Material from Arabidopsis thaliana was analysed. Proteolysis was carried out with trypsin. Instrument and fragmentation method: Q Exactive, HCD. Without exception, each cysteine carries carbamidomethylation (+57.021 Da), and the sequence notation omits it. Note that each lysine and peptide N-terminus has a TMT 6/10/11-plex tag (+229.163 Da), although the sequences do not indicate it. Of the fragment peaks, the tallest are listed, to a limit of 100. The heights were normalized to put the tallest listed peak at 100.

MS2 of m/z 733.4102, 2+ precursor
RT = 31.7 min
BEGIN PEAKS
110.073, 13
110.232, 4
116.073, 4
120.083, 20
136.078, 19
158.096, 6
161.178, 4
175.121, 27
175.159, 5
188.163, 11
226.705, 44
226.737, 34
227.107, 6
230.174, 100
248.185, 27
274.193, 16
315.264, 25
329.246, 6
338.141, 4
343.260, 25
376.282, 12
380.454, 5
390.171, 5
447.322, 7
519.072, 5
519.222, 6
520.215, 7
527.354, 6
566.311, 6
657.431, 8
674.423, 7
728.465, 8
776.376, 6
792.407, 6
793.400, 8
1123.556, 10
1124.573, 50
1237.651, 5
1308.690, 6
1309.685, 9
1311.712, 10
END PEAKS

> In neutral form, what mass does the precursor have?
Using (m/z − 1.00728) × 2, the mass is 1464.806 Da.

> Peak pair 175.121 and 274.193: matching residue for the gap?
A residue mass of 99.068, that of valine (V), matches the observed gap of 99.072.

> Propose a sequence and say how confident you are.
LPSFPEYEVR
Probability: 99%

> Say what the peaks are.
120.083 (imm. F), 136.078 (imm. Y), 158.096 (y1-NH3), 175.121 (y1), 230.174 (tag ion), 274.193 (y2), 315.264 (a1), 343.260 (b1), 390.171 (int PEY), 519.222 (int PEYE), 527.354 (b3), 566.311 (y4), 674.423 (b4), 792.407 (y6), 1123.556 (y9)

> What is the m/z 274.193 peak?
m/z 274.193 = y2; the last 2 residues (VR), charge 1+.

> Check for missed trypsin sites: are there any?
No missed cleavages.

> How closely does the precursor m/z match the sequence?
That is an error of +16.6 ppm, since the calculated m/z is 733.3981.

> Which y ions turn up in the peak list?
y1, y2, y4, y6 and y9.